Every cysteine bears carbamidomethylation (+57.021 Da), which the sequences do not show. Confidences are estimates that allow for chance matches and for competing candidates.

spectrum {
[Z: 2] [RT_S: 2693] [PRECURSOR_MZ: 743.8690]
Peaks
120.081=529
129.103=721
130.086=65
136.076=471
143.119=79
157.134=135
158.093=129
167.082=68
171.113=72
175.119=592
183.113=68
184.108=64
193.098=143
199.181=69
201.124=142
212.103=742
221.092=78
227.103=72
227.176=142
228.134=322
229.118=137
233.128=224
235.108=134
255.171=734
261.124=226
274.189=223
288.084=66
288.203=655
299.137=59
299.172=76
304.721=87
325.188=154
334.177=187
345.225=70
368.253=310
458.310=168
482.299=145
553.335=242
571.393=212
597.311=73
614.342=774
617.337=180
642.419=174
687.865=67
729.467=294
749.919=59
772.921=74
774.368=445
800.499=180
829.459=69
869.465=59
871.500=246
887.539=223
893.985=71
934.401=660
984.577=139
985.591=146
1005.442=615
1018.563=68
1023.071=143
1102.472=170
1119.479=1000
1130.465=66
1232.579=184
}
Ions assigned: 158.093 [y1-NH3], 175.119 [y1], 227.176 [a2], 228.134 [internal LN], 255.171 [b2], 274.189 [y2], 299.172 [internal LNA], 368.253 [b3], 482.299 [b4], 553.335 [b5], 597.311 [y5-NH3], 614.342 [y5], 774.368 [y6], 934.401 [y7], 1005.442 [y8], 1102.472 [y9-NH3], 1119.479 [y9], 1232.579 [y10]
Likeliest peptide: [Formyl]-ILLNACCPGWVR 90%
Modifications: formylation on the N-terminus
Formula: C65H103N19O17S2
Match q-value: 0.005
Observed mass: 1485.723 Da
Order taken from the database: I1-L2, P8-W10

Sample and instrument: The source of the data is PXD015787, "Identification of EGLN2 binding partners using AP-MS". Species of origin: Homo sapiens. GST pull-down from cell lysates; proteins reduced, alkylated and trypsin-digested overnight; peptides desalted and analysed by nanoLC-MS/MS on Easy nLC 1000 coupled to Q Exactive HF. Sample details: material: cell lysate GST pull-down; extract: GST affinity purification, tryptic peptides. Protease for the digest: trypsin. Spectra were acquired by HCD fragmentation.